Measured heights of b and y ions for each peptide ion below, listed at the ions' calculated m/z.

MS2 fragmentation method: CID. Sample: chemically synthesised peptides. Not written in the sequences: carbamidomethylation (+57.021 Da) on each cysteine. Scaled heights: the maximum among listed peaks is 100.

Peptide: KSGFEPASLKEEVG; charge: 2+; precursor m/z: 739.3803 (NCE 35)
1. peak(216.134, 1) = b2
2. peak(273.156, 1) = b3
3. peak(304.150, 1) = y3
4. peak(359.182, 1) = b7 2+
5. peak(381.206, 1) = y7 2+
6. peak(420.224, 6) = b4
7. peak(433.193, 2) = y4
8. peak(459.240, 1) = b9 2+
9. peak(465.251, 1) = y9 2+
10. peak(523.287, 5) = b10 2+
11. peak(529.772, 1) = y10 2+
12. peak(549.267, 69) = b5
13. peak(561.288, 19) = y5
14. peak(587.809, 30) = b11 2+
15. peak(603.306, 1) = y11 2+
16. peak(646.320, 5) = b6
17. peak(652.330, 92) = b12 2+
18. peak(674.372, 10) = y6
19. peak(675.333, 8) = y13 2+
20. peak(701.864, 100) = b13 2+
21. peak(717.357, 22) = b7
22. peak(761.404, 8) = y7
23. peak(804.389, 18) = b8
24. peak(832.441, 2) = y8
25. peak(917.473, 71) = b9
26. peak(929.494, 73) = y9
27. peak(1045.568, 35) = b10
28. peak(1058.536, 8) = y10
29. peak(1174.610, 9) = b11
30. peak(1205.605, 2) = y11
31. peak(1262.626, 7) = y12
32. peak(1303.653, 2) = b12
33. peak(1349.658, 19) = y13

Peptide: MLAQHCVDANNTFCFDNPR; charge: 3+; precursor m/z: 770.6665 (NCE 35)
1. peak(245.132, 1) = b2
2. peak(272.172, 19) = y2
3. peak(291.147, 1) = b5 2+
4. peak(316.169, 1) = b3
5. peak(324.659, 1) = y5 2+
6. peak(371.162, 1) = b6 2+
7. peak(386.215, 17) = y3
8. peak(404.674, 6) = y6 2+
9. peak(420.696, 1) = b7 2+
10. peak(444.228, 1) = b4
11. peak(478.208, 17) = y7 2+
12. peak(478.210, 17) = b8 2+
13. peak(501.242, 22) = y4
14. peak(513.728, 5) = b9 2+
15. peak(528.732, 7) = y8 2+
16. peak(570.750, 10) = b10 2+
17. peak(581.286, 4) = b5
18. peak(585.753, 11) = y9 2+
19. peak(627.771, 25) = b11 2+
20. peak(642.775, 11) = y10 2+
21. peak(648.310, 46) = y5
22. peak(678.294, 86) = y11 2+
23. peak(678.295, 86) = b12 2+
24. peak(735.807, 8) = y12 2+
25. peak(741.317, 3) = b6
26. peak(785.341, 1) = y13 2+
27. peak(808.341, 100) = y6
28. peak(831.845, 15) = b14 2+
29. peak(840.385, 13) = b7
30. peak(865.357, 1) = y14 2+
31. peak(933.886, 3) = y15 2+
32. peak(955.409, 95) = y7
33. peak(955.412, 95) = b8
34. peak(962.892, 29) = b16 2+
35. peak(1019.914, 61) = b17 2+
36. peak(1026.450, 19) = b9
37. peak(1033.434, 10) = y17 2+
38. peak(1056.457, 22) = y8
39. peak(1089.976, 1) = y18 2+
40. peak(1140.492, 18) = b10
41. peak(1170.500, 8) = y9
42. peak(1254.535, 10) = b11
43. peak(1284.543, 2) = y10
44. peak(1355.580, 9) = y11
45. peak(1355.583, 9) = b12
46. peak(1470.607, 1) = y12
47. peak(1502.651, 4) = b13

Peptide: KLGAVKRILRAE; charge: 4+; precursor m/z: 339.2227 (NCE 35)
1. peak(121.597, 1) = b2 2+
2. peak(148.060, 1) = y1
3. peak(150.108, 1) = b3 2+
4. peak(185.626, 1) = b4 2+
5. peak(188.103, 1) = y3 2+
6. peak(219.098, 1) = y2
7. peak(235.160, 1) = b5 2+
8. peak(242.186, 1) = b2
9. peak(244.645, 1) = y4 2+
10. peak(251.841, 1) = b7 3+
11. peak(253.161, 1) = y6 3+
12. peak(289.536, 1) = b8 3+
13. peak(295.859, 1) = y7 3+
14. peak(299.208, 1) = b3
15. peak(301.187, 1) = y5 2+
16. peak(328.882, 4) = y8 3+
17. peak(352.561, 2) = y9 3+
18. peak(370.245, 1) = b4
19. peak(371.568, 25) = y10 3+
20. peak(375.199, 1) = y3
21. peak(379.238, 5) = y6 2+
22. peak(379.264, 5) = b10 3+
23. peak(402.943, 1) = b11 3+
24. peak(409.263, 100) = y11 3+
25. peak(433.800, 1) = b8 2+
26. peak(443.285, 33) = y7 2+
27. peak(469.313, 1) = b5
28. peak(488.283, 1) = y4
29. peak(490.342, 1) = b9 2+
30. peak(492.819, 9) = y8 2+
31. peak(528.338, 5) = y9 2+
32. peak(556.849, 17) = y10 2+
33. peak(601.367, 1) = y5
34. peak(603.911, 1) = b11 2+
35. peak(613.391, 1) = y11 2+
36. peak(866.593, 1) = b8

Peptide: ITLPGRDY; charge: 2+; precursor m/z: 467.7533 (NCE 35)
1. peak(182.081, 1) = y1
2. peak(215.139, 14) = b2
3. peak(255.619, 1) = y4 2+
4. peak(297.108, 1) = y2
5. peak(304.145, 5) = y5 2+
6. peak(319.703, 1) = b6 2+
7. peak(328.223, 4) = b3
8. peak(360.687, 37) = y6 2+
9. peak(377.216, 1) = b7 2+
10. peak(411.211, 1) = y7 2+
11. peak(425.276, 1) = b4
12. peak(453.209, 1) = y3
13. peak(482.297, 1) = b5
14. peak(510.231, 3) = y4
15. peak(607.283, 100) = y5
16. peak(638.398, 1) = b6
17. peak(720.367, 42) = y6
18. peak(753.425, 1) = b7
19. peak(821.415, 5) = y7